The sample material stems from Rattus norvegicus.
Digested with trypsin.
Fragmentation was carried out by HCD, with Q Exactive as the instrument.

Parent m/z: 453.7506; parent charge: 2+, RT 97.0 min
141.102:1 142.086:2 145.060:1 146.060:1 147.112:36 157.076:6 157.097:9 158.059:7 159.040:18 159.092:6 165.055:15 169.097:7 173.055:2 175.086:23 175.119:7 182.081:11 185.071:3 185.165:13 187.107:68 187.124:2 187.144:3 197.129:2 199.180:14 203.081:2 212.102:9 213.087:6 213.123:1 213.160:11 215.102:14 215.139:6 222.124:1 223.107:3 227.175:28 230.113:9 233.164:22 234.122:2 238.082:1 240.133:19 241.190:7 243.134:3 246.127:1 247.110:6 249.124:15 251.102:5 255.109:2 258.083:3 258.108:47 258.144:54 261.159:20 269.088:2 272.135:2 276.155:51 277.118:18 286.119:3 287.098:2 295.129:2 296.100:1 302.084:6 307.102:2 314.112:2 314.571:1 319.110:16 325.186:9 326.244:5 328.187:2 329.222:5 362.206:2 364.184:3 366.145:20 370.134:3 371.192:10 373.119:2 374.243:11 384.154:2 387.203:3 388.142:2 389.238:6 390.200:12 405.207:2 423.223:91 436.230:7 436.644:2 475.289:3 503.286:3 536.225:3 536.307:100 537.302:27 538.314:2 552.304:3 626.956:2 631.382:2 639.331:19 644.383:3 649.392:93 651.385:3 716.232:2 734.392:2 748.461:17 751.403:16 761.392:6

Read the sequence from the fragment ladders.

Converting the precursor at m/z 453.7506 (2+) to neutral mass gives 905.487 Da.

From a start of water plus a proton (19.018), the y ions read from the C-terminal end:
y1 147.112: +128.094 = K
y2 276.155: +129.043 = E
y3 423.223: +147.068 = F
y4 536.307: +113.084 = L/I
y5 649.392: +113.085 = L/I
y6 748.461: +99.069 = V
MH+ - last y ion: 158.03 = D with the terminal +43.01

b-ion ladder, read starting at the N-terminus, from a single proton (1.007):
b1 159.040: +158.033 = D with the terminal +43.01
b2 258.108: +99.068 = V
b3 371.192: +113.084 = L/I

Peptide matched to the spectrum: (+43.01)-DVILFEK, computed mass 905.486 Da. The ladders do not distinguish L from I.

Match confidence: good, 90%
Ion assignments:
  147.11 y1
  159.04 b1
  185.17 int. VI-CO
  199.18 int. IL-CO
  213.16 int. VI
  227.18 int. IL
  230.11 a2
  233.16 int. LF-CO
  249.12 int. FE-CO
  258.11 b2
  258.14 y2-H2O
  261.16 int. LF
  276.16 y2
  277.12 int. FE
  326.24 int. VIL
  371.19 b3
  374.24 int. ILF
  390.20 int. LFE
  423.22 y3
  503.29 int. ILFE
  536.31 y4
  631.38 y5-H2O
  649.39 y5
  748.46 y6